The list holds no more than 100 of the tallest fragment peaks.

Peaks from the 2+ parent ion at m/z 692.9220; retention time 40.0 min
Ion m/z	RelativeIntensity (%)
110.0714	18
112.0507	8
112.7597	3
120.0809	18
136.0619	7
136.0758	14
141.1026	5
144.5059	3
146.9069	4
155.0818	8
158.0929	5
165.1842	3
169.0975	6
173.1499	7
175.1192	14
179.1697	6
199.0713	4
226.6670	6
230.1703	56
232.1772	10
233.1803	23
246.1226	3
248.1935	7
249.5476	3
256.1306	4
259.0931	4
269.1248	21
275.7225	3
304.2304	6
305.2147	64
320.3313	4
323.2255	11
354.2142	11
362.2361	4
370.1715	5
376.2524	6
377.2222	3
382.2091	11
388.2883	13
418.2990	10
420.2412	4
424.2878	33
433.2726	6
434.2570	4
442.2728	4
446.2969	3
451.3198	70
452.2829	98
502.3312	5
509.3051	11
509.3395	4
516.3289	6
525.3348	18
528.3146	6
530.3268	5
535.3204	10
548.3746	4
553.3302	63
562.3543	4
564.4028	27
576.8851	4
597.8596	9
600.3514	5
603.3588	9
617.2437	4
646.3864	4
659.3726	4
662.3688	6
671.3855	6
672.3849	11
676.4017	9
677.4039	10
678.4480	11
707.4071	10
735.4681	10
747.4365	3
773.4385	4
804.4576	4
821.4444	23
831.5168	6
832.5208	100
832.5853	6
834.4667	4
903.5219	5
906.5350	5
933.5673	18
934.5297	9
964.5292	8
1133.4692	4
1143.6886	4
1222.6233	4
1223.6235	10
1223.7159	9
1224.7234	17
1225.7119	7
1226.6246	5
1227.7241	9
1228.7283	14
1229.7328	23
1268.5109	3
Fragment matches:
120.08 immonium F
155.08 int PG
256.13 int TPG
269.12 int PGN
305.21 intact tag
370.17 int TPGN
382.21 int PGNL
424.29 a1
451.32 y1
452.28 b1
525.33 a2
535.32 b2-H2O
553.33 b2
564.40 y2
678.45 y3
707.41 b4
735.47 y4
821.44 b5
832.52 y5
906.54 a6
933.57 y6
934.53 b6
Best match: (tmtpro)-FTPGNLK(tmtpro) (confidence 0.99)
Mods: a TMTpro tag on the N-terminus and a TMTpro tag on K7; Elemental formula: C52[13C]14H107N11[15N]4O16; Monoisotopic mass: 1383.8371 Da; Precursor mass error: -5.5 ppm; Intensity explained: 52%; Bonds covered: 6 of 6; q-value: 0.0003; Protein's organism: Homo sapiens; Order not shown by the fragments: none

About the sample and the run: The specimen is from Homo sapiens. Conditions of this sample: strain: LNCaP; material: nuclear lysate. The sample was digested using trypsin. Instrument: Orbitrap Exploris 480; fragmentation: HCD.